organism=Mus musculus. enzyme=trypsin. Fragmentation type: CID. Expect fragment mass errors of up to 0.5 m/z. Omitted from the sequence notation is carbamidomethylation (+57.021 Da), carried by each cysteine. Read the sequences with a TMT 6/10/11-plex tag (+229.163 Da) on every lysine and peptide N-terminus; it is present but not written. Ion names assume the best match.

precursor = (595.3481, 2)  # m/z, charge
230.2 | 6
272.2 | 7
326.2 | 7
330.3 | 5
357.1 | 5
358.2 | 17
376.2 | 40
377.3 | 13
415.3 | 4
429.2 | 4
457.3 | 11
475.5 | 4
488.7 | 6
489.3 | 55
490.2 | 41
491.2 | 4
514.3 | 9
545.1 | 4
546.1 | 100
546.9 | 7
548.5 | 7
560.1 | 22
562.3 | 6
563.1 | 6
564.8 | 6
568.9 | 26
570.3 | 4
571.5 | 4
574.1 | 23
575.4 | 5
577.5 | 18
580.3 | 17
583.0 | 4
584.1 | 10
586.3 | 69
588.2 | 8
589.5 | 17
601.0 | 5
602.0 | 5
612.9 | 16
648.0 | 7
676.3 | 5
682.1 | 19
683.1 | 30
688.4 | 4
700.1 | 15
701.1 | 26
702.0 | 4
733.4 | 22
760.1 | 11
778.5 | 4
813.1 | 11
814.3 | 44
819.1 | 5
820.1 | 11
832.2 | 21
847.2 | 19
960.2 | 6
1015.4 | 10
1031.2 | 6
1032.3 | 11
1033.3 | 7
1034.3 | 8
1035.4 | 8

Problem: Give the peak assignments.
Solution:
y3-NH3+: 326.2
a1+: 330.3
b1+: 358.2
a2+: 429.2
b2+: 457.3
b3+: 514.3
y5+: 577.5
precursor-H2O++: 586.3
y6+: 676.3
y7+: 733.4
y8+: 832.2
b6+: 847.2
b8+: 1015.4

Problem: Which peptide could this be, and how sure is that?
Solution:
* QVGVFSPAR | 0.98

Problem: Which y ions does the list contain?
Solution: y5, y6, y7 and y8.

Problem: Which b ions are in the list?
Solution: b1, b2, b3, b6 and b8.

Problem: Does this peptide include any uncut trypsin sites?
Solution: There are none.